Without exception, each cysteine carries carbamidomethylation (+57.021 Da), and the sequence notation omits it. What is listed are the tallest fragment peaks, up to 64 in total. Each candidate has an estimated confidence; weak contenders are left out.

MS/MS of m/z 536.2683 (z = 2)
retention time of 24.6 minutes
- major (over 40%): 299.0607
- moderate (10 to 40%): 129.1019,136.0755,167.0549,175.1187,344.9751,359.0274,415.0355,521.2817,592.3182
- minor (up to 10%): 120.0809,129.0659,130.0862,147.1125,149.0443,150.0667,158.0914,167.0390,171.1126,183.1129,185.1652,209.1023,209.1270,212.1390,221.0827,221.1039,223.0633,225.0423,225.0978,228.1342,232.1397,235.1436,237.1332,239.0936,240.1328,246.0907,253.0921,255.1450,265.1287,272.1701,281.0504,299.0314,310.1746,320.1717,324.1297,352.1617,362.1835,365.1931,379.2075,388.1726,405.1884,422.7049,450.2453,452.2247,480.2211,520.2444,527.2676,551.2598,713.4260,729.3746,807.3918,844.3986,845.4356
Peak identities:
120.0809,imm. F
129.0659,b2+
158.0914,y1-NH3+
175.1187,y1+
228.1342,b3+
232.1397,y2+
324.1297,DHA internal
352.1617,VDH internal
362.1835,y3-NH3+
365.1931,y7++
379.2075,y3+
422.7049,y8++
450.2453,y4+
452.2247,a5+
480.2211,b5+
521.2817,y5+
527.2676,precursor-H2O++
551.2598,b6+
592.3182,y6+
729.3746,y7+
844.3986,y8+
Plausible peptides:
* GAVDHAAAFGR: very high, 99%
PTMs: none | Share of listed intensity explained: 27% | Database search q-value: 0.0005

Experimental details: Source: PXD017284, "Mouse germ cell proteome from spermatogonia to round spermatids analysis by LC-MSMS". Species of origin: Mus musculus. Sample details: material: male germ cells; fraction: fraction 2. Protease: trypsin. MS2 spectra: HCD, acquired on Q Exactive HF.